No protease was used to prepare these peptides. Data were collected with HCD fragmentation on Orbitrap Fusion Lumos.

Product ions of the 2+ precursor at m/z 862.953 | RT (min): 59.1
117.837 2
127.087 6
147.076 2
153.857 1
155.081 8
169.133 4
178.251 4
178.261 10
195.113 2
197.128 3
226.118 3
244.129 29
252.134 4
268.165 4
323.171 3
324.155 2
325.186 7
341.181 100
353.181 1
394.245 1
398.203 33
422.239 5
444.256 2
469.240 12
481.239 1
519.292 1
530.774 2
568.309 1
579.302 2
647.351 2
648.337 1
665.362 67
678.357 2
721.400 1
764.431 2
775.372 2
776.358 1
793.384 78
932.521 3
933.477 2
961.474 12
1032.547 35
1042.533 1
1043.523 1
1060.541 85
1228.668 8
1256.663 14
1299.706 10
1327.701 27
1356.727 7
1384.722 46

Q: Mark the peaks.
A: int. GP-CO 127.09; y1 147.08; int. GP 155.08; int. VP-CO 169.13; int. PP 195.11; int. VP 197.13; y2-H2O 226.12; y2 244.13; int. GPP 252.13; int. PAV 268.17; y3-H2O 323.17; y3-NH3 324.16; int. PVAG 325.19; y3 341.18; y4 398.20; int. PVAGP 422.24; b4 444.26; y5 469.24; b9^2 481.24; int. PVAGPP 519.29; b10^2 530.77; y6 568.31; b11^2 579.30; y7-NH3 648.34; y7 665.36; b6 678.36; y8 764.43; b7-H2O 775.37; b7-NH3 776.36; b7 793.38; y10 932.52; a9 933.48; b9 961.47; a10 1032.55; b10-H2O 1042.53; b10-NH3 1043.52; b10 1060.54; a12 1228.67; b12 1256.66; a13 1299.71; b13 1327.70; a14 1356.73; b14 1384.72

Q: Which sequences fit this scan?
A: {"SSIRSFDPAVPVAGPPQ": 0.99}